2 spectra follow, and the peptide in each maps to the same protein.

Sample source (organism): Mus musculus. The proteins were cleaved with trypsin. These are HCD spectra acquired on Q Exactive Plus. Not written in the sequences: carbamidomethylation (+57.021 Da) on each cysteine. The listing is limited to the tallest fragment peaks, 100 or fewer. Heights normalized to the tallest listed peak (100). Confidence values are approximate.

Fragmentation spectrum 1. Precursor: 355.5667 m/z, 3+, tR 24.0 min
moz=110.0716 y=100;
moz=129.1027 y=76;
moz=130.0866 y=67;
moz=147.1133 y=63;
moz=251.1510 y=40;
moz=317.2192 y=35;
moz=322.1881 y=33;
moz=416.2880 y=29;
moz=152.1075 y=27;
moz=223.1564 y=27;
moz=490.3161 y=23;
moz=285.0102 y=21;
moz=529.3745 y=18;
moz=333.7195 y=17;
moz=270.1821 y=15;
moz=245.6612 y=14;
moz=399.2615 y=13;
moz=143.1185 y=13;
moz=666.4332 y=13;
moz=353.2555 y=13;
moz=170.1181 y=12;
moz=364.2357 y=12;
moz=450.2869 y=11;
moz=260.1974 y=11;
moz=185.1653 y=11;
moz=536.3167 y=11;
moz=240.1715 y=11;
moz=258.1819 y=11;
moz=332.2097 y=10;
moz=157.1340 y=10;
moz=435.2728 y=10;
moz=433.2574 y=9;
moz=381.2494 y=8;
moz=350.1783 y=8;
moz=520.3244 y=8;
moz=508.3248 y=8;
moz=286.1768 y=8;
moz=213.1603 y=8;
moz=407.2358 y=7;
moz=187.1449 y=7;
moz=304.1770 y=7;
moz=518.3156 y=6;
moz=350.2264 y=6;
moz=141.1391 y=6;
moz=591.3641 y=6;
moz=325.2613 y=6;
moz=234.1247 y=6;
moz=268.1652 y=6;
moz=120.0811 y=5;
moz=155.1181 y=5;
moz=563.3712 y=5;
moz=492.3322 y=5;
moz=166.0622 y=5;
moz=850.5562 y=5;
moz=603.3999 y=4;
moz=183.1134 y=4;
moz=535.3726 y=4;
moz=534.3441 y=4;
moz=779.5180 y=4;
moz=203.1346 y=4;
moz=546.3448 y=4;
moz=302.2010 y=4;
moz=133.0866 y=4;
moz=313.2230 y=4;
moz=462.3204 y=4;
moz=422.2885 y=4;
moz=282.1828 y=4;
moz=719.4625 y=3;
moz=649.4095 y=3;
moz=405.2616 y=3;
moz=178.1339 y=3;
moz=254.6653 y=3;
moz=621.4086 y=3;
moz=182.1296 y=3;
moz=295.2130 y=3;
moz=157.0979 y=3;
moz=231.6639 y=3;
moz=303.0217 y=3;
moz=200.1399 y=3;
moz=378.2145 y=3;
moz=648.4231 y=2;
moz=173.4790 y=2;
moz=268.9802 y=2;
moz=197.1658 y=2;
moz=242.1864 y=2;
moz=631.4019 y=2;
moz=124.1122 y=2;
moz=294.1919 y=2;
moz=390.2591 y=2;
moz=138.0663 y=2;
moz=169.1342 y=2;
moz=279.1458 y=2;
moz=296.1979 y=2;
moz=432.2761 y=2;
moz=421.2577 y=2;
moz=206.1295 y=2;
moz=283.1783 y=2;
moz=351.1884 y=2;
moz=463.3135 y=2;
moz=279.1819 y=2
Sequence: K[+86.0368]ALHLVGLK
Confidence in the match: 90%
Annotation:
  110.0716 imm(H)
  129.1027 y1-H2O
  130.0866 y1-NH3
  147.1133 y1
  251.1510 internal LH
  317.2192 y3
  322.1881 internal ALH
  416.2880 y4
  223.1564 internal LH-CO
  529.3745 y5
  333.7195 y6++
  270.1821 internal LVG
  399.2615 b3
  666.4332 y6
  364.2357 internal LHL
  260.1974 y2
  185.1653 internal LV-CO
  536.3167 b4
  258.1819 a2
  435.2728 internal ALHL
  381.2494 b3-H2O
  508.3248 a4
  286.1768 b2
  213.1603 internal LV
  187.1449 a1
  518.3156 b4-H2O
  268.1652 b2-H2O
  850.5562 y8
  779.5180 y7
  649.4095 b5
  621.4086 a5
  157.0979 internal VG
  242.1864 y2-H2O
  631.4019 b5-H2O
  390.2591 y7++

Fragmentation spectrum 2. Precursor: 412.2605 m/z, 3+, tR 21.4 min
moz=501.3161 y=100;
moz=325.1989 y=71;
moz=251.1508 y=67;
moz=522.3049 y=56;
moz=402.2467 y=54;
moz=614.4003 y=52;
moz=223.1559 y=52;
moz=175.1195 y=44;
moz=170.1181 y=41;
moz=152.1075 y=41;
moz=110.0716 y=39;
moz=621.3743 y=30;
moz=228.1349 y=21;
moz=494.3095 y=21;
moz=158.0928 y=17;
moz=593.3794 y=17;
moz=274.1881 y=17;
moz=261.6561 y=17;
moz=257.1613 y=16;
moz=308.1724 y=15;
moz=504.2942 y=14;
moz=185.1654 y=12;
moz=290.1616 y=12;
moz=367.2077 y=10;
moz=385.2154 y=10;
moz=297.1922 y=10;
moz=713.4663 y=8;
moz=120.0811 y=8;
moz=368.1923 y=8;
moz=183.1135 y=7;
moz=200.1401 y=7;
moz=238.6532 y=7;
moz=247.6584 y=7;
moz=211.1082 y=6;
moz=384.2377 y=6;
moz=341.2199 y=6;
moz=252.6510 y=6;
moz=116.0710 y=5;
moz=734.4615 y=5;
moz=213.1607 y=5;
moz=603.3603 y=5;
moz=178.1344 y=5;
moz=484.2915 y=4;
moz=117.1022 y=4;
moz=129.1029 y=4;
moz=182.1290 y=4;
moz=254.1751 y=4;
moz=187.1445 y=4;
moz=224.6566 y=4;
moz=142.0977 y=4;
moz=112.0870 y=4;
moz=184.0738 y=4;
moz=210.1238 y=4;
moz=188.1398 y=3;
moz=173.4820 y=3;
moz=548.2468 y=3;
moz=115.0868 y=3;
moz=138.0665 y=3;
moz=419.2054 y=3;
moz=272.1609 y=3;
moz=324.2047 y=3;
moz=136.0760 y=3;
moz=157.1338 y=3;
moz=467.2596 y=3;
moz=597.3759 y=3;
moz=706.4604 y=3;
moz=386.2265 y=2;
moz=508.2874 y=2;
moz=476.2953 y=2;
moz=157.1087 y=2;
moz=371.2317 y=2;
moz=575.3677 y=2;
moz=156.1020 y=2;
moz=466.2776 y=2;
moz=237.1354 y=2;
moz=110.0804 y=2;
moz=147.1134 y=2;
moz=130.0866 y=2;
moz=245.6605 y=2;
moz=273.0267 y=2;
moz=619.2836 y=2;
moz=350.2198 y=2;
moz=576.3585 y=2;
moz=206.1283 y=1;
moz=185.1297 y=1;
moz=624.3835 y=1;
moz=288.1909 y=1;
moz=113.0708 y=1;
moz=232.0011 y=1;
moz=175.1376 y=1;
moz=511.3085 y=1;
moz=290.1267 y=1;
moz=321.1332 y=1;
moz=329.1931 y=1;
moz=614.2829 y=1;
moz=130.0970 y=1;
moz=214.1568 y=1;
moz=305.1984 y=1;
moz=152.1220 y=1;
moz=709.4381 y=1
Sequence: HIGK[+86.0368]VLVQVR
Confidence in the match: 90%
Annotation:
  501.3161 y4
  251.1508 b2
  522.3049 b4
  402.2467 y3
  614.4003 y5
  223.1559 a2
  175.1195 y1
  110.0716 imm(H)
  621.3743 b5
  228.1349 internal VQ
  494.3095 a4
  158.0928 y1-NH3
  593.3794 a5
  274.1881 y2
  261.6561 b4++
  257.1613 y2-NH3
  308.1724 b3
  504.2942 b4-H2O
  185.1654 internal VL-CO
  290.1616 b3-H2O
  713.4663 y6
  200.1401 internal VQ-CO
  384.2377 y3-H2O
  341.2199 internal LVQ
  252.6510 b4-H2O++
  734.4615 b6
  213.1607 internal VL
  603.3603 b5-H2O
  484.2915 y4-NH3
  112.0870 imm(R-NH3)
  272.1609 internal GK[+86.0368]
  597.3759 y5-NH3
  706.4604 a6
  157.1087 y1-H2O
  371.2317 internal GK[+86.0368]V

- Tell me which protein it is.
  Fatty acid synthase (Fasn, P19096).